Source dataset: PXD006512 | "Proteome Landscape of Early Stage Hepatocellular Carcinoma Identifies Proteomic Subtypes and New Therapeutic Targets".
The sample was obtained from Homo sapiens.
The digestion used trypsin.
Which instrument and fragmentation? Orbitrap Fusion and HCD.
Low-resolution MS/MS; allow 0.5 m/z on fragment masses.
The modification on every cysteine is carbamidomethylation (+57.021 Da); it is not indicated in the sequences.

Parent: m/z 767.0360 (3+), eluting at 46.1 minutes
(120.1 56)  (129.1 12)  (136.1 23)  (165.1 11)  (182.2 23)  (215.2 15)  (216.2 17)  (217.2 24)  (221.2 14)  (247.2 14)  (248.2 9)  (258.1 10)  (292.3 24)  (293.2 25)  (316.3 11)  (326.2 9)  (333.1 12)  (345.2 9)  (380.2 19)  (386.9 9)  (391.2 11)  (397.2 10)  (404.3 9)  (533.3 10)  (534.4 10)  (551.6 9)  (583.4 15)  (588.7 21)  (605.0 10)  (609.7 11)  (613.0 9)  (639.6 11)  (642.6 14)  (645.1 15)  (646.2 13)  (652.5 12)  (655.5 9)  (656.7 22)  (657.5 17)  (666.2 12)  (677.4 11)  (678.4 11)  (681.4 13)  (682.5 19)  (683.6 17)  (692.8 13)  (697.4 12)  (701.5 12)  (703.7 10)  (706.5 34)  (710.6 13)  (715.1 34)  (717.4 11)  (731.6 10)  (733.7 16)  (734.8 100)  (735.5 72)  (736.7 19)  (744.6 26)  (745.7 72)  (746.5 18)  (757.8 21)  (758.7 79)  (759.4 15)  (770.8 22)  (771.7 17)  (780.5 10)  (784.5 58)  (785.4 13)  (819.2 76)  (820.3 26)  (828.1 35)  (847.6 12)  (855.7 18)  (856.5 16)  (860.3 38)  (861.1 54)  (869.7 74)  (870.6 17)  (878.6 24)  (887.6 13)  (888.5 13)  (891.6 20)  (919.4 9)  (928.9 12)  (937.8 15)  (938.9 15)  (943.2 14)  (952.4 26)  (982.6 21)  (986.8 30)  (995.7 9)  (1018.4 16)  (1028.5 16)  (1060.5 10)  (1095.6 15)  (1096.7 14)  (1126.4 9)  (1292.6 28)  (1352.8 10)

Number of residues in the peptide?
The peptide is 20 residues long.

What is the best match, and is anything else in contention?
FTCSGKPIHHFVGVSTFSQY (confidence 99%)

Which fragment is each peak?
734.8 → b13²⁺
819.2 → b15-H2O²⁺
869.7 → b16-H2O²⁺
784.5 → b14²⁺
120.1 → imm. F
828.1 → b15²⁺
706.5 → b12²⁺
878.6 → b16²⁺
182.2 → y1
136.1 → imm. Y
891.6 → b8
380.2 → y3-NH3
1028.5 → b9
583.4 → b10²⁺
221.2 → a2
888.5 → y8
681.4 → b6
397.2 → y3
995.7 → b18²⁺

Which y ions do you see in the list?
y1, y3 and y8.

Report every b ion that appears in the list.
b6, b8, b9, b10, b12, b13, b14, b15, b16 and b18.

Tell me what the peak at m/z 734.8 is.
m/z 734.8 represents b13²⁺, namely the first 13 residues (FTCSGKPIHHFVG), charge 2+.

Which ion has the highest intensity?
m/z 734.8 is b13²⁺: the first 13 residues (FTCSGKPIHHFVG), charge 2+.